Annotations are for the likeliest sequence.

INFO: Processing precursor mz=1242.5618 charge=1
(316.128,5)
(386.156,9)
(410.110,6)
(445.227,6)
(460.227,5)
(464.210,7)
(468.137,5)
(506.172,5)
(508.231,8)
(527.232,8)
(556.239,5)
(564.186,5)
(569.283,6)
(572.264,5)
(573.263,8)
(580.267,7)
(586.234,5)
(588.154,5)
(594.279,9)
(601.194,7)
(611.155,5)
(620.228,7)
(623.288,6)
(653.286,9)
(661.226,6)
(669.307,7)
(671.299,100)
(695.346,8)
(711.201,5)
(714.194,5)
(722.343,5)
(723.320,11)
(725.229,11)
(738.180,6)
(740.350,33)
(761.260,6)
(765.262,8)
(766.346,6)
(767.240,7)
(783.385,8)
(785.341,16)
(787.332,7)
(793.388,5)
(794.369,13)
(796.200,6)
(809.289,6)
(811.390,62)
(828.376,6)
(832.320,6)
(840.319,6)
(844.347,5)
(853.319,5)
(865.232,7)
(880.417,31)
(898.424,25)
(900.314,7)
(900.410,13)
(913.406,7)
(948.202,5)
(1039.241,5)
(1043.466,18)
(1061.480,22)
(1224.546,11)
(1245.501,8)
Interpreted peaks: 671.299: y6 | 785.341: y7 | 913.406: y8 | 572.264: b5 | 669.307: b6 | 740.350: b7 | 811.390: b8 | 898.424: b9 | 1061.480: b10 | 556.239: y5-H2O | 653.286: y6-H2O | 722.343: b7-H2O | 723.320: b7-NH3 | 793.388: b8-H2O | 794.369: b8-NH3 | 880.417: b9-H2O | 1043.466: b10-H2O | 783.385: a8 | 1224.546: p-H2O
Suggested sequence: LSEQNPAASYY
Probability correct: 99%
Precursor mass error: -1.5 ppm
Cleavages seen: 8 of 10
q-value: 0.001
From protein: F-BAR domain only protein 2 (FCHO2, Q0JRZ9)
Protein positions: 642-652
Organism: Homo sapiens
Neutral mass: 1241.555 Da
Stretches of unproven order: L1-E3

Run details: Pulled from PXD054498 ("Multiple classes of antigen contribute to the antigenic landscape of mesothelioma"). The analysed material came from Homo sapiens. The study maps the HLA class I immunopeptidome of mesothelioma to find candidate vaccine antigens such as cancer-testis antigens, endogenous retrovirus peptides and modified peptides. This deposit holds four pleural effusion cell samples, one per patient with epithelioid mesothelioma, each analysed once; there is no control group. Keep in mind that nobody digested this sample with a protease before measuring it. The data come from Bruker Daltonics timsTOF series.